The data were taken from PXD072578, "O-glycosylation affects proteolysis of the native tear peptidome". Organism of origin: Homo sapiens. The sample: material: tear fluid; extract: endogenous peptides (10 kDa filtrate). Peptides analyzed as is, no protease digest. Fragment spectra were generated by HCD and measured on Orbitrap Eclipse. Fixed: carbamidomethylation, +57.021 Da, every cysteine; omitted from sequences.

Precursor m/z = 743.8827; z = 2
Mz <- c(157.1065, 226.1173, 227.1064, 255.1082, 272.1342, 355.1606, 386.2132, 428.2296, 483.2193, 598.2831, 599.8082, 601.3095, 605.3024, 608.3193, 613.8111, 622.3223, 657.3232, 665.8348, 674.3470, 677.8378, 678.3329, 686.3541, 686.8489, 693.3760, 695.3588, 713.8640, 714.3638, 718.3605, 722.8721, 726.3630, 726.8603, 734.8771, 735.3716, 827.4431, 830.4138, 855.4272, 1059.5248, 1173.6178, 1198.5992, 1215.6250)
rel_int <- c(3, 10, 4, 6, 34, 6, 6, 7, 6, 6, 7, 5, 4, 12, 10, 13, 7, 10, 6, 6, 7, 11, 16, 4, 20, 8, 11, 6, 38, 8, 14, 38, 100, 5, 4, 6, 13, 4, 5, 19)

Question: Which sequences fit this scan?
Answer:
1. RDRPARHPQEQP (0.99)

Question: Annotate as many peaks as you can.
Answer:
mz,ion
226.1173,y2-H2O
227.1064,y2-NH3
255.1082,b2-NH3
272.1342,b2
355.1606,y3-H2O
428.2296,b3
483.2193,y4-H2O
598.2831,y5
599.8082,y10-NH3++
608.3193,y10++
613.8111,b10-NH3++
622.3223,b10++
657.3232,y11-NH3++
665.8348,y11++
677.8378,b11-NH3++
686.3541,b11++
734.8771,parent-H2O++
735.3716,parent-NH3++
1059.5248,y9
1198.5992,y10-NH3
1215.6250,y10

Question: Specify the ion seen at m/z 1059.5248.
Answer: Ion y9 is the peak at m/z 1059.5248: the last 9 residues (PARHPQEQP), charge 1+.

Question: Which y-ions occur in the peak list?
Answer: y5, y9, y10 and y11.

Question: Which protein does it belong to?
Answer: Proline-rich protein 4 (PRR4, Q16378), residues 121 to 132.